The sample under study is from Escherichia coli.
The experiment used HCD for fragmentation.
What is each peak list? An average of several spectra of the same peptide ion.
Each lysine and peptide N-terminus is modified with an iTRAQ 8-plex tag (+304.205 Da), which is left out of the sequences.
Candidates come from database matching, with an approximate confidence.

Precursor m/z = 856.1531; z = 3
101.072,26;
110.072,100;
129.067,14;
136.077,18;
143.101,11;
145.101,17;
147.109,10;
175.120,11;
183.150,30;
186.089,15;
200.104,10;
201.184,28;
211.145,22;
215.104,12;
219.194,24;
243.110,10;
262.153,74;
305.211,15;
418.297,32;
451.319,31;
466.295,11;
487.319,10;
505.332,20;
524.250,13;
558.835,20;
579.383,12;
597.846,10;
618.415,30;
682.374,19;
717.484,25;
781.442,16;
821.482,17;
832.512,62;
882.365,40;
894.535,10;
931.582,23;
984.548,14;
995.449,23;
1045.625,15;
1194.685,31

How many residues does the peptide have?
18 residues long.

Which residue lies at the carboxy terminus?
Lysine, symbol K.

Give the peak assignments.
451.319: y1 +K, 579.383: y2 +Q, 821.482: y4 +NQ, 984.548: y5 +Y, 1194.685: y7 +PL, 597.846: y7(2+), 418.297: b1 +L, 505.332: b2 +S, 618.415: b3 +I, 717.484: b4 +V, 832.512: b5 +D, 931.582: b6 +V, 1045.625: b7 +N, 487.319: b2-H2O, 200.104: int AGA, 243.110: int NAG, 101.072: imm Q, 136.077: imm Y, 305.211: tag ion

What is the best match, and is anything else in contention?
1. LSIVDVNAGAQPLYNQQK, confident, 99%

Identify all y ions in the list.
y1, y2, y4, y5 and y7.